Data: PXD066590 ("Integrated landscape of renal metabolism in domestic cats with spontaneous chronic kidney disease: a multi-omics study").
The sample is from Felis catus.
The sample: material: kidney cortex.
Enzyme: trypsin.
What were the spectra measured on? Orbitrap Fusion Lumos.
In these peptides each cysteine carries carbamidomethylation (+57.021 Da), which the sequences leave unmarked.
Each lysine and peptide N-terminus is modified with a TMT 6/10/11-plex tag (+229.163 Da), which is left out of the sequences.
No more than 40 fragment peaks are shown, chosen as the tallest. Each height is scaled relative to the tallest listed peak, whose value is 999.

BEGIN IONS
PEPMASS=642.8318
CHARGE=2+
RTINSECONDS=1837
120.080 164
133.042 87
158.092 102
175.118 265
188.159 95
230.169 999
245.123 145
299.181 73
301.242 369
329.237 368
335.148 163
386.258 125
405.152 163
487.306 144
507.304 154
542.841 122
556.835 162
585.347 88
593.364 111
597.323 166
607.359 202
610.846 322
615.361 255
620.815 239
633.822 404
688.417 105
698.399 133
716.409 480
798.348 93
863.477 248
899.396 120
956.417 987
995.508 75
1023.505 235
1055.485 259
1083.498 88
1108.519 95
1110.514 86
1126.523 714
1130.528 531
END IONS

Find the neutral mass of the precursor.
1283.649 Da, calculated as (m/z − 1.00728) × 2.

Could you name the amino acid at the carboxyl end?
Arginine, written R.

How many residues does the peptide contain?
Number of residues: 9.

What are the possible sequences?
1) VGTQTFCSR: high

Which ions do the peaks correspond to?
120.080	immonium F
133.042	immonium C(cam)
158.092	y1-NH3
175.118	y1
230.169	whole tag
245.123	y2-NH3
301.242	a1
329.237	b1
386.258	b2
405.152	y3-NH3
487.306	b3
615.361	b4
633.822	precursor-H2O++
688.417	a5
698.399	b5-H2O
716.409	b5
798.348	y6
863.477	b6
899.396	y7
956.417	y8
995.508	a7
1023.505	b7